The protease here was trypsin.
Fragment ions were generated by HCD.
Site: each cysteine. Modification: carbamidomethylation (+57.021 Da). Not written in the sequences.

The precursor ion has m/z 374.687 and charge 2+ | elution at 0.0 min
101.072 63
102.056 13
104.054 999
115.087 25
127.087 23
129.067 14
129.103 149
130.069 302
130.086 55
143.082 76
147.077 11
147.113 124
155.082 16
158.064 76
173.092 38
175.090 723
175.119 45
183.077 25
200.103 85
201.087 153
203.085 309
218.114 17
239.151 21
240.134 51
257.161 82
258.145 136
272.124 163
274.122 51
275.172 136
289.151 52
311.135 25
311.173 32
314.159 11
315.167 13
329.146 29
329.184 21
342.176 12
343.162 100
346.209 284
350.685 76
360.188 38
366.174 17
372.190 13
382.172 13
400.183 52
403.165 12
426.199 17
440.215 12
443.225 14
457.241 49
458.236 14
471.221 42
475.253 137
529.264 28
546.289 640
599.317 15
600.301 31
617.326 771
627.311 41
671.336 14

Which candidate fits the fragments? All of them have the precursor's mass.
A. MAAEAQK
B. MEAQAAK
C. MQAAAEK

Choice A, MAAEAQK.

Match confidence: 99%
Identified fragments: y1+ = 147.11; y2+ = 275.17; y3+ = 346.21; y4+ = 475.25; y5+ = 546.29; y6+ = 617.33; b2+ = 203.09; b3+ = 274.12; b4+ = 403.17; y1-H2O+ = 129.10; y1-NH3+ = 130.09; y2-H2O+ = 257.16; y2-NH3+ = 258.15; y3-NH3+ = 329.18; y4-H2O+ = 457.24; y5-NH3+ = 529.26; y6-H2O+ = 599.32; y6-NH3+ = 600.30; a2+ = 175.09; prec-NH3++ = 366.17; internal AA-CO = 115.09; internal AA = 143.08; internal AE-CO = 173.09; internal AE-H2O = 183.08; internal AQ = 200.10; internal AE = 201.09; internal AAE = 272.12; internal EAQ-H2O = 311.14; internal EAQ = 329.15; internal AAEA = 343.16; internal AEAQ = 400.18; imm Q = 101.07; imm E = 102.06; imm M = 104.05